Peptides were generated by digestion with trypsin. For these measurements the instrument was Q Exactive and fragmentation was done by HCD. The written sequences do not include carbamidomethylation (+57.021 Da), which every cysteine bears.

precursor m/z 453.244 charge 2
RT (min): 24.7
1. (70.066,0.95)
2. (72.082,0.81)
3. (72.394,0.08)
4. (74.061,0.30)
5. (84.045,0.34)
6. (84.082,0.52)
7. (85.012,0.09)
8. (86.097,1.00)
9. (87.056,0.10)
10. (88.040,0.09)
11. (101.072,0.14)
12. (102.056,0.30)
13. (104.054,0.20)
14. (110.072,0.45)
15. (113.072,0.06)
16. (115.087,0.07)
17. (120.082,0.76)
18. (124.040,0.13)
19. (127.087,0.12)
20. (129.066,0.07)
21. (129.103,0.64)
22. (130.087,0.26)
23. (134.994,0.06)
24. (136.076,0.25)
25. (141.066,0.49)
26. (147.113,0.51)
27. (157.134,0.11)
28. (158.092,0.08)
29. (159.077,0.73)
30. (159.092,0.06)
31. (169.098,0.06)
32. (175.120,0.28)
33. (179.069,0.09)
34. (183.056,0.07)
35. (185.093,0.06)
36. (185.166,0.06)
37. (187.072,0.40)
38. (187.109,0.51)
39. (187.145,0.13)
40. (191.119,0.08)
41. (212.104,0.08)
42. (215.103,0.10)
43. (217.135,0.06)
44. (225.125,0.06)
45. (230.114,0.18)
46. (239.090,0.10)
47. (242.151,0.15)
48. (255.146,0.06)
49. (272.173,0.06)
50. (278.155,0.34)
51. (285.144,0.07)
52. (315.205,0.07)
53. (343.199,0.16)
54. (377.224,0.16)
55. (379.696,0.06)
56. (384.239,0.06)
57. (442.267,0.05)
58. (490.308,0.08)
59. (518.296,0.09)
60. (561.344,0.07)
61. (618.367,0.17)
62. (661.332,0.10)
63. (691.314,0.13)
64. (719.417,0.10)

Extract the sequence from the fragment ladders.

The precursor is at m/z 453.244, its charge is 2+, and its neutral mass is 904.473 Da.

y ladder, read from the C-terminal end, beginning with water plus a proton (19.018):
y1 147.113: +128.095 = K
y2 278.155: +131.042 = M
y3 377.224: +99.069 = V
y4 490.308: +113.084 = L/I
y5 561.344: +71.036 = A
y6 618.367: +57.023 = G
y7 719.417: +101.050 = T
Mass difference, last y ion to MH+: 186.06 = a gap that fits W, or A + D, or E + G (order open)

So far the sequence reads [gap 186.06]TGALVMK, with masses in place of the unread parts. Read L as L or I.

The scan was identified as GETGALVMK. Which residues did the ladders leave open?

186.06 Da is GE, whose residues add up to 186.064.
Whole peptide: calculated 904.469 Da, measured 904.473.

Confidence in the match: near certain
What each peak is: [(72.082, "imm(V)"), (74.061, "imm(T)"), (84.045, "imm(E-H2O)"), (84.082, "imm(K-NH3)"), (86.097, "imm(L/I)"), (102.056, "imm(E)"), (104.054, "imm(M)"), (129.103, "y1-H2O+"), (130.087, "y1-NH3+"), (147.113, "y1+"), (159.077, "a2+"), (187.072, "b2+"), (212.104, "internal TGA-H2O"), (230.114, "internal TGA"), (242.151, "internal GAL"), (278.155, "y2+"), (343.199, "internal TGAL"), (377.224, "y3+"), (490.308, "y4+"), (561.344, "y5+"), (618.367, "y6+"), (719.417, "y7+")]